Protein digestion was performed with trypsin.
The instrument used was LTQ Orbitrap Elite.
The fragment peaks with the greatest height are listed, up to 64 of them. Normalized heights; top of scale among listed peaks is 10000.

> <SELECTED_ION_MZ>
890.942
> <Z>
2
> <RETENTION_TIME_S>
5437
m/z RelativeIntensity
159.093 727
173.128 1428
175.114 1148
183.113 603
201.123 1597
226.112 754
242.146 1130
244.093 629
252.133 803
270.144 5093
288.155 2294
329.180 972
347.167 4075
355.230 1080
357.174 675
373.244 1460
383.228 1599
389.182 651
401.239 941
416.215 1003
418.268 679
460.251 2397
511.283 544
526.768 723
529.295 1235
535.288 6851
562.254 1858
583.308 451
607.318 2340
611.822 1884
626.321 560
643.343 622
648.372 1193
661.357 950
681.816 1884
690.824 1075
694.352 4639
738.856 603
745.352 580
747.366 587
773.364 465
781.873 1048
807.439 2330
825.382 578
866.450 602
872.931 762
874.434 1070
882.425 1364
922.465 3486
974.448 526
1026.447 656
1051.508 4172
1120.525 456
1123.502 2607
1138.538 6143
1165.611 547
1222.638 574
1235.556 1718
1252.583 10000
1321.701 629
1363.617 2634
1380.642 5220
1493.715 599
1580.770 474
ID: no peptide assigned
Neutral mass: 1779.869 Da